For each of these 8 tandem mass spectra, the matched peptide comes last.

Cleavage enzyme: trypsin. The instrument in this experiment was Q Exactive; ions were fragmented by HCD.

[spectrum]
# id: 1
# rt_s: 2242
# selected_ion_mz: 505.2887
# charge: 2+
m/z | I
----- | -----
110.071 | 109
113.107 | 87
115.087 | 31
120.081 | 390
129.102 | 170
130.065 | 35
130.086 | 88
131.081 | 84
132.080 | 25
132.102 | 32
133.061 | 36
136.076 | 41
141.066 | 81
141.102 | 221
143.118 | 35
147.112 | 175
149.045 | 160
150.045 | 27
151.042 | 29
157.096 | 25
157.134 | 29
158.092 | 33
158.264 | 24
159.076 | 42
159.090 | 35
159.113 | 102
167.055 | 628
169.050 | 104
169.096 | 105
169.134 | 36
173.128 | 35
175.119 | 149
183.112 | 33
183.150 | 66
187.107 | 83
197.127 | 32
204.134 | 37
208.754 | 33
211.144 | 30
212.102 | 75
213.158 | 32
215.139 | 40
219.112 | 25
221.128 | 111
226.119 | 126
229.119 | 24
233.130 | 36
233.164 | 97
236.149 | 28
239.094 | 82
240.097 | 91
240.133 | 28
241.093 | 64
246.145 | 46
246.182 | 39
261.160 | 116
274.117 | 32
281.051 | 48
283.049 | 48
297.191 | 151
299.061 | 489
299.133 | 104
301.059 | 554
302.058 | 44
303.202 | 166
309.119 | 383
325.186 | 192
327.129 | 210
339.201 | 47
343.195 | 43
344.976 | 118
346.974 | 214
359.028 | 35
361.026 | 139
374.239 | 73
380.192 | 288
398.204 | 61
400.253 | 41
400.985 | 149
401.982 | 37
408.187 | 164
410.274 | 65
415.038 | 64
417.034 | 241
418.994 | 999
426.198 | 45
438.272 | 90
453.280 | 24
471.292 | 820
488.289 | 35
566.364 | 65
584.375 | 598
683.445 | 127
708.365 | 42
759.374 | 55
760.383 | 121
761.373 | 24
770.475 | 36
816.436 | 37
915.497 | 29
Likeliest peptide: (pyro)-QGASVLPAGVK [0.99]
Mods: cyclisation to pyroglutamate on the N-terminus
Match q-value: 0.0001
Order not shown by the fragments: Q1-A3
Fragment assignments: 129.102 y1-H2O, 130.086 y1-NH3, 141.066 a2, 147.112 y1, 212.102 a3, 226.119 internal-PAG, 236.149 y5^2, 240.097 b3, 246.182 y2, 299.133 a4, 303.202 y3, 309.119 b4-H2O, 325.186 internal-PAGV, 327.129 b4, 339.201 internal-LPAG, 374.239 y4, 398.204 a5, 408.187 b5-H2O, 426.198 b5, 471.292 y5, 584.375 y6, 683.445 y7, 770.475 y8

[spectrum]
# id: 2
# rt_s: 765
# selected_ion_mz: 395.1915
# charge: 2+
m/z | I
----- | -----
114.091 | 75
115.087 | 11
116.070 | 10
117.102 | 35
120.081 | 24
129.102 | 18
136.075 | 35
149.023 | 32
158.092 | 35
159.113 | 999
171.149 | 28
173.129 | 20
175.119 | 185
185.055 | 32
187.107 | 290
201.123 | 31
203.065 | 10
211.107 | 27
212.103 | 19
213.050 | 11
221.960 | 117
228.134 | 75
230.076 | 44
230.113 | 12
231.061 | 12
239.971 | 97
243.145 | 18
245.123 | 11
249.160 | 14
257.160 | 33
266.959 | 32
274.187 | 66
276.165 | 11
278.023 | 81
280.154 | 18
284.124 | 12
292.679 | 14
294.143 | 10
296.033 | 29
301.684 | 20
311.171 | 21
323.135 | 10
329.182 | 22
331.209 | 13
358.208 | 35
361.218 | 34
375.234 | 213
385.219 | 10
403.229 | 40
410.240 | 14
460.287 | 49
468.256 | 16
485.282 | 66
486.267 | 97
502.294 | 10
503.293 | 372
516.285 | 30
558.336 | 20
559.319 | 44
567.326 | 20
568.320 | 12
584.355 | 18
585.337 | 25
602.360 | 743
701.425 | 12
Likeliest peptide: DDGVEVR [0.90]
Mods: none
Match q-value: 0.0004
Order not shown by the fragments: none
Fragment assignments: 158.092 y1-NH3, 175.119 y1, 203.065 a2, 213.050 b2-H2O, 231.061 b2, 257.160 y2-NH3, 274.187 y2, 385.219 y3-H2O, 403.229 y3, 502.294 y4, 559.319 y5

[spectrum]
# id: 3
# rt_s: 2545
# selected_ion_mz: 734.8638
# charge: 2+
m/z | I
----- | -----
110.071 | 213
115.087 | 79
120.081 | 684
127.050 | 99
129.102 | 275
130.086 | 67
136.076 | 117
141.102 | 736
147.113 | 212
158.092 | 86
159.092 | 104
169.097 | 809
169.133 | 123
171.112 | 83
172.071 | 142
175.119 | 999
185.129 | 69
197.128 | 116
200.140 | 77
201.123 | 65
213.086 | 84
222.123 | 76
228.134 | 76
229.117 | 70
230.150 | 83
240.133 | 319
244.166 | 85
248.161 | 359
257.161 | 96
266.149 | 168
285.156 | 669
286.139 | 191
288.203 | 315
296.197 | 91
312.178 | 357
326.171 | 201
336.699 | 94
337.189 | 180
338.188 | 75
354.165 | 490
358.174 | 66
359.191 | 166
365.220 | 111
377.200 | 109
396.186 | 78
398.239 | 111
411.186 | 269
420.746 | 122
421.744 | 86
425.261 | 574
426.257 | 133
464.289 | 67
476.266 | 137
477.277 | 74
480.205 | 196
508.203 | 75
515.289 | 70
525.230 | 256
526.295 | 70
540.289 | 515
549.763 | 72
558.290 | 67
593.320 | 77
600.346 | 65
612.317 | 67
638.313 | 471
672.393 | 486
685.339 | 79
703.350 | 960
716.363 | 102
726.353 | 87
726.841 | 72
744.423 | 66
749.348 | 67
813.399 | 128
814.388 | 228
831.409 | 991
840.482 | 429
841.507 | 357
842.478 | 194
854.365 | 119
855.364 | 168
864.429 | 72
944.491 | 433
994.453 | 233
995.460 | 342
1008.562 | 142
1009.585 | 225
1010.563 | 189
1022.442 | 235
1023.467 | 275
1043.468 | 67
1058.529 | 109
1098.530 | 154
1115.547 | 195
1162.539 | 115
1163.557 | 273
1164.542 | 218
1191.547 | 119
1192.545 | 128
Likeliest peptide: (pyro)-QELGNLQYDLHR [0.99]
Mods: cyclisation to pyroglutamate on the N-terminus
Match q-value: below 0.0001
Order not shown by the fragments: Q1-L3
Fragment assignments: 110.071 H immonium, 136.076 Y immonium, 158.092 y1-NH3, 175.119 y1, 213.086 a2, 285.156 internal-LGN, 312.178 y2, 326.171 a3, 354.165 b3, 398.239 internal-LGNL, 411.186 b4, 425.261 y3, 508.203 b5-NH3, 525.230 b5, 540.289 y4, 549.763 y9-NH3^2, 638.313 b6, 685.339 y5-H2O, 703.350 y5, 726.353 precursor-NH3^2, 749.348 b7-NH3, 813.399 y6-H2O, 814.388 y6-NH3, 831.409 y6, 944.491 y7, 1058.529 y8, 1098.530 y9-NH3, 1115.547 y9

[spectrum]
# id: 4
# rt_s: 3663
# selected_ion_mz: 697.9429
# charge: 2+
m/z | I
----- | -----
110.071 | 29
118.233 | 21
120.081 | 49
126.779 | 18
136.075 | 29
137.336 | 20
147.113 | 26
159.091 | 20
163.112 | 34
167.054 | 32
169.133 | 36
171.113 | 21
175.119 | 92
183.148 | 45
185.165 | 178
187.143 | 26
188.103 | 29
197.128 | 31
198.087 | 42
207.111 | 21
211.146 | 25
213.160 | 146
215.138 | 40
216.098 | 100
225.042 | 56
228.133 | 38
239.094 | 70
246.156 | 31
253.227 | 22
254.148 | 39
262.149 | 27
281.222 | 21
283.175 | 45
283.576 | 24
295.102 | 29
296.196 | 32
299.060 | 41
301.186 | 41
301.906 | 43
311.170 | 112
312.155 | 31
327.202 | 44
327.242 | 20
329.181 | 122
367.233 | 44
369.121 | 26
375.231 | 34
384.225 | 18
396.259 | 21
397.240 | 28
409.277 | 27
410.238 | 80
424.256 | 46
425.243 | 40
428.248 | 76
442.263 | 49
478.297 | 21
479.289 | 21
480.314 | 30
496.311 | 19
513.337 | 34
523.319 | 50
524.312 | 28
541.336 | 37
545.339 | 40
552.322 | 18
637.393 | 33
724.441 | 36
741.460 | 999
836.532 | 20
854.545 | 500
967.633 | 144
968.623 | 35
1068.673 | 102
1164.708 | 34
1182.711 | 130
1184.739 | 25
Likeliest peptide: VLNTLLPVGILSR [0.99]
Mods: none
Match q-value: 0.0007
Order not shown by the fragments: V1-L2, P7-V8, G9-I10
Fragment assignments: 169.133 internal-PV-CO, 171.113 internal-GI, 175.119 y1, 185.165 a2, 187.143 internal-TL-CO, 188.103 internal-NT-CO, 197.128 internal-PV, 198.087 internal-NT-H2O, 213.160 b2, 215.138 internal-TL, 216.098 internal-NT, 228.133 internal-LN, 254.148 internal-PVG, 262.149 y2, 311.170 internal-LNT-H2O, 327.202 b3, 329.181 internal-LNT, 367.233 internal-LPVG, 375.231 y3, 410.238 b4-H2O, 428.248 b4, 442.263 internal-LNTL, 480.314 internal-PVGIL, 513.337 a5, 523.319 b5-H2O, 524.312 b5-NH3, 541.336 b5, 545.339 y5, 637.393 b6-NH3, 724.441 y7-NH3, 741.460 y7, 836.532 y8-H2O, 854.545 y8, 967.633 y9, 1068.673 y10, 1164.708 y11-H2O, 1182.711 y11

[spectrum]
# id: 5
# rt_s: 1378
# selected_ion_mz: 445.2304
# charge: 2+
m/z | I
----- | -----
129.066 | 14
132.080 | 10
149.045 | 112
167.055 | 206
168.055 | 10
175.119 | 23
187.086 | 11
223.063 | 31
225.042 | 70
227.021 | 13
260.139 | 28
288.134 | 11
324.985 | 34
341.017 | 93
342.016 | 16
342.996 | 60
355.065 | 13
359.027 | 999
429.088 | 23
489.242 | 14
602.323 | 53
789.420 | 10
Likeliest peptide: TWLNAER [0.90]
Mods: none
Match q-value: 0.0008
Order not shown by the fragments: T1-W2, N4-E6
Fragment assignments: 175.119 y1, 260.139 a2, 288.134 b2, 489.242 y4, 602.323 y5

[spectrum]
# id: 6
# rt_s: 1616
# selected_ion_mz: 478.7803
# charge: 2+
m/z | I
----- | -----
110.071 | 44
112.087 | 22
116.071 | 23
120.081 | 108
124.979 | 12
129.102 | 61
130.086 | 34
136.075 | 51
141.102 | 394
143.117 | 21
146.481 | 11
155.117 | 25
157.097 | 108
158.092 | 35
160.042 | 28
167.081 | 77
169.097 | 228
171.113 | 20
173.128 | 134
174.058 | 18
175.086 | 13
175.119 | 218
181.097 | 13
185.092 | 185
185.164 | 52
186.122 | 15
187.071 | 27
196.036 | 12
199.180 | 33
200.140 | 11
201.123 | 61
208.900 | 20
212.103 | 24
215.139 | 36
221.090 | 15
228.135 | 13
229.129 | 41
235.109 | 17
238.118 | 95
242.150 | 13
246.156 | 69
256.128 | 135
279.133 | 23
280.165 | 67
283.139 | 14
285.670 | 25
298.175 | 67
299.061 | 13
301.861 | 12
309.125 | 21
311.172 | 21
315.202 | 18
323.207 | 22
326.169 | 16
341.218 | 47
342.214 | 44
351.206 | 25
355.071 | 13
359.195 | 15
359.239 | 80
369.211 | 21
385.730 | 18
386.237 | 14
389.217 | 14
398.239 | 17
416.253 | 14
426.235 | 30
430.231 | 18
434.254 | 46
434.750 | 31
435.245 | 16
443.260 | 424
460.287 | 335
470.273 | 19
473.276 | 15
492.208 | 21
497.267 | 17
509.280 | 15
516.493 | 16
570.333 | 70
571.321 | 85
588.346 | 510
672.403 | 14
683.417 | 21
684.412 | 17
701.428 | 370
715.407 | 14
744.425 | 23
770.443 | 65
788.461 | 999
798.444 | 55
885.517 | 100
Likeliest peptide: APSLQTLAR [0.99]
Mods: none
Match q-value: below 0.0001
Order not shown by the fragments: none
Fragment assignments: 112.087 R-NH3 immonium, 141.102 a2, 157.097 internal-PS-CO, 158.092 y1-NH3, 167.081 internal-PS-H2O, 169.097 b2, 173.128 internal-SL-CO, 175.119 y1, 185.092 internal-PS, 201.123 internal-SL, 215.139 internal-TL, 228.135 a3, 229.129 y2-NH3, 238.118 b3-H2O, 242.150 internal-LQ, 246.156 y2, 256.128 b3, 280.165 internal-PSL-H2O, 285.670 y5-H2O^2, 298.175 internal-PSL, 341.218 a4, 342.214 y3-NH3, 351.206 b4-H2O, 359.239 y3, 369.211 b4, 385.730 y7-H2O^2, 426.235 internal-PSLQ, 430.231 internal-SLQT, 434.254 y8-H2O^2, 434.750 y8-NH3^2, 443.260 y8^2, 460.287 y4, 497.267 b5, 570.333 y5-H2O, 571.321 y5-NH3, 588.346 y5, 683.417 y6-H2O, 701.428 y6, 770.443 y7-H2O, 788.461 y7, 885.517 y8

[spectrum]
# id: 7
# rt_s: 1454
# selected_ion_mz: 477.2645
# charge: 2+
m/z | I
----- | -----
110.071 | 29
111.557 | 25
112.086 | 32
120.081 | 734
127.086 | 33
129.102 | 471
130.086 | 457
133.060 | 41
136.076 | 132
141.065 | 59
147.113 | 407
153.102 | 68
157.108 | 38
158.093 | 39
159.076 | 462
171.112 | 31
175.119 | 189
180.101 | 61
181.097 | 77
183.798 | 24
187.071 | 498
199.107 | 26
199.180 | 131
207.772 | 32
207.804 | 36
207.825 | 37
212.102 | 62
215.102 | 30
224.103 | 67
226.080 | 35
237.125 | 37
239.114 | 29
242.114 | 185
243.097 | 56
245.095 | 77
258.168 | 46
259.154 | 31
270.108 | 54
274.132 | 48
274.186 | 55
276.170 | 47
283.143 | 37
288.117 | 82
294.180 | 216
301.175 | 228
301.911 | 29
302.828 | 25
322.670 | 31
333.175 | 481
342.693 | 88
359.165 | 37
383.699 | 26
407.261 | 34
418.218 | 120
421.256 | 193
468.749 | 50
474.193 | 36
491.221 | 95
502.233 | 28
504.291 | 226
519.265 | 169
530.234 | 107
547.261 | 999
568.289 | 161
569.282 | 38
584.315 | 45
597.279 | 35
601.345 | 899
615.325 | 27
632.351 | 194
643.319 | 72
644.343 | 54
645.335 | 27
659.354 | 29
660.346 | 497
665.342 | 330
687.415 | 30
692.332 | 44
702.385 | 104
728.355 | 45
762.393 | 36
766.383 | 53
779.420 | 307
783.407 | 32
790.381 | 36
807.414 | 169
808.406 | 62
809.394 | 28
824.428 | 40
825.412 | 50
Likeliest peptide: RFNELFK [0.90]
Mods: none
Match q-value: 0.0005
Order not shown by the fragments: R1-N3
Fragment assignments: 112.086 R-NH3 immonium, 120.081 F immonium, 129.102 y1-H2O, 130.086 y1-NH3, 147.113 y1, 274.132 b4^2, 276.170 y2-H2O, 294.180 y2, 407.261 y3, 418.218 b3, 468.749 precursor-NH3^2, 519.265 a4, 530.234 b4-NH3, 547.261 b4, 632.351 a5, 643.319 b5-NH3, 660.346 b5, 779.420 a6, 790.381 b6-NH3, 807.414 b6

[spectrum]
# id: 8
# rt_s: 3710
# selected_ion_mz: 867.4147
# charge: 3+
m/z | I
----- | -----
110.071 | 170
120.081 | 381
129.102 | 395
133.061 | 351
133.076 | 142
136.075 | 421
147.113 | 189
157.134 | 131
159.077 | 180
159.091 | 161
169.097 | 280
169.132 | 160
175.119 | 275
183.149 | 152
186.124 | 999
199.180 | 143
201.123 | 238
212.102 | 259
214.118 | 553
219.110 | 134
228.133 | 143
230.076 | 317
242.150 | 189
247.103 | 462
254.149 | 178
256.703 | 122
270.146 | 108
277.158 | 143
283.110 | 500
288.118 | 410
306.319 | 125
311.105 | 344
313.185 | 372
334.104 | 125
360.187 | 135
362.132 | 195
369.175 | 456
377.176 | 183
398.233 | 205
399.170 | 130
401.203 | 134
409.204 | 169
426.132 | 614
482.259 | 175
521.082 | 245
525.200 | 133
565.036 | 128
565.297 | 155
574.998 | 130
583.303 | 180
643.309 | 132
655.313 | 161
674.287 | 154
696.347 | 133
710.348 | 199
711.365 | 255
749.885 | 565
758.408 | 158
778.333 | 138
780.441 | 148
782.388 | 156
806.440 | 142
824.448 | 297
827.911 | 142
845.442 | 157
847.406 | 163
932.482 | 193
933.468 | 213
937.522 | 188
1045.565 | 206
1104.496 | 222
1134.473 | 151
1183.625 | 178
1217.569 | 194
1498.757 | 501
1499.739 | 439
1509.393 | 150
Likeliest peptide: M(ox)YDYISAELPALIEQHFSVSDR [0.90]
Mods: oxidation on M1
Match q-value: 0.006
Order not shown by the fragments: M1-Y2, Y4-E8, P10-L12, E14-Q15, F17-V19, S20-D21
Fragment assignments: 110.071 H immonium, 120.081 F immonium, 136.075 Y immonium, 175.119 y1, 283.110 a2, 288.118 internal-SAE, 311.105 b2, 362.132 b3-CH4SO, 377.176 y3, 401.203 internal-ISAE, 426.132 b3, 525.200 b4-CH4SO, 710.348 y6, 749.885 y13^2, 806.440 y14^2, 847.406 y7, 1104.496 y9, 1217.569 y10, 1498.757 y13